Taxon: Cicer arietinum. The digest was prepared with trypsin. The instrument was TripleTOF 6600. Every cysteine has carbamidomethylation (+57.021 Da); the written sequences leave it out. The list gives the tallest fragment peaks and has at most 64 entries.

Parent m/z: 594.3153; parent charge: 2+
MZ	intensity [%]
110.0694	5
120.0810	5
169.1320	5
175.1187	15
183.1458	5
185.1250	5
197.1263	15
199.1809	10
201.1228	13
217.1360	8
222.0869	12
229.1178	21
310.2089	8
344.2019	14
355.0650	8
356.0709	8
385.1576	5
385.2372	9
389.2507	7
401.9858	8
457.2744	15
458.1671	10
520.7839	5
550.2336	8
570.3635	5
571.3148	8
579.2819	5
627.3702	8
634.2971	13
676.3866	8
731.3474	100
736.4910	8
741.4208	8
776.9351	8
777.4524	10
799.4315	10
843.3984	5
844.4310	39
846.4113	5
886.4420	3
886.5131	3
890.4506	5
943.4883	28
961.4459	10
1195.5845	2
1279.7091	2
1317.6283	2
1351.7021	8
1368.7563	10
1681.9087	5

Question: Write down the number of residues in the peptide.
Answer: Residue count: 10.

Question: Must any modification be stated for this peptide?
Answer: No.

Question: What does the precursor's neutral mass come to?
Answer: That works out to 1186.616 Da: (m/z − 1.00728) × 2.

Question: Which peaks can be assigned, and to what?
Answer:
| m/z | ion |
|---|---|
| 120.08 | imm F |
| 169.13 | PV-CO internal |
| 175.12 | y1+ |
| 197.13 | PV internal |
| 217.14 | a2+ |
| 310.21 | PVI internal |
| 344.20 | b3+ |
| 457.27 | b4+ |
| 458.17 | PAEC internal |
| 520.78 | y9++ |
| 634.30 | y5+ |
| 731.35 | y6+ |
| 844.43 | y7+ |
| 943.49 | y8+ |

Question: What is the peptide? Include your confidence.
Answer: {"FPVIPAECVR": "99%"}

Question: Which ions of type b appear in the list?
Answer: b3 and b4.

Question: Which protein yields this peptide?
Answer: Xyloglucan endotransglucosylase/hydrolase (LOC101489665, A0A1S2XCV5), residues 279 to 288.

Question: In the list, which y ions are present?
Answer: y1, y5, y6, y7, y8 and y9.